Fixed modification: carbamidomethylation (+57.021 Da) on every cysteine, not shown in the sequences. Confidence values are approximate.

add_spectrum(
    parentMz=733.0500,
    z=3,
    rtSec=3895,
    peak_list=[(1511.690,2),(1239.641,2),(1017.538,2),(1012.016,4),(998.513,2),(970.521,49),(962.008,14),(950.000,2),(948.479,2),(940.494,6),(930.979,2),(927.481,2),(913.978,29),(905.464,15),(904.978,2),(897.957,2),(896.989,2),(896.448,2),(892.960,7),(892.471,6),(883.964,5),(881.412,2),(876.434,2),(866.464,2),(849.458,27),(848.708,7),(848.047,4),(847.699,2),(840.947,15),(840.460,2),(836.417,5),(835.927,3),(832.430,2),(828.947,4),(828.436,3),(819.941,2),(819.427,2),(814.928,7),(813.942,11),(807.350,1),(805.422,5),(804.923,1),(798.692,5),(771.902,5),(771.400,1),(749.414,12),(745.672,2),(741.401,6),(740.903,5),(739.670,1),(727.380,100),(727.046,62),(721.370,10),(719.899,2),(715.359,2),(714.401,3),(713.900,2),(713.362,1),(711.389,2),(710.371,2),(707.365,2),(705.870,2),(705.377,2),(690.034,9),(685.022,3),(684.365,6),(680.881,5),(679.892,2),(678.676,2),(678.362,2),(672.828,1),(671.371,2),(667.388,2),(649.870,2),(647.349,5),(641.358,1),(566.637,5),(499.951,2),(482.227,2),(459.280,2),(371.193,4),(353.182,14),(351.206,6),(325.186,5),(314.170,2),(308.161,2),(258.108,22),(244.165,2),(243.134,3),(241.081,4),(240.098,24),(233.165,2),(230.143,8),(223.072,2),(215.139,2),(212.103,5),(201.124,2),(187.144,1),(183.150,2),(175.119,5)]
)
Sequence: EQLEAEAQALRQELERQR [99%]
Mods: none
Calculated mass: 2196.1247 Da
Matched intensity: 73%
Bonds covered: 13 of 17
Protein: Pre-B-cell leukemia transcription factor-interacting protein 1 (PBXIP1, Q96AQ6)
Organism: Homo sapiens
Measured neutral mass: 2196.128 Da
Labelled peaks:
175.12,y1
459.28,y3
230.14,y3++
351.21,y5++
649.87,y10++
713.90,y11++
749.41,y12++
813.94,y13++
849.46,y14++
913.98,y15++
970.52,y16++
647.35,y16+++
690.03,y17+++
258.11,b2
371.19,b3
1239.64,b11
805.42,b14++
1012.02,b17++
940.49,y7-H2O
641.36,y10-NH3++
740.90,y12-NH3++
840.46,y14-H2O++
840.95,y14-NH3++
904.98,y15-H2O++
905.46,y15-NH3++
962.01,y16-NH3++
240.10,b2-H2O
241.08,b2-NH3
353.18,b3-H2O
482.23,b4-H2O
727.05,precursor-H2O+++
727.38,precursor-NH3+++
215.14,int(LE-CO)
243.13,int(LE)
314.17,int(LEA)
714.40,y11++ isotope
741.40,y12-NH3++ isotope

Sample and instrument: Biological source: Homo sapiens. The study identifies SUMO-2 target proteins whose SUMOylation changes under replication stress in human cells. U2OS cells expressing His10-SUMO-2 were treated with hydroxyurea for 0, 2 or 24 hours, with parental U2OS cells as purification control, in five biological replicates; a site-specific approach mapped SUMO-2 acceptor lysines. Sample details: strain: U2OS; treatment: untreated; time: 0 h; extract: His10-SUMO-2 conjugate purification (denaturing). Enzyme: trypsin. These are HCD spectra.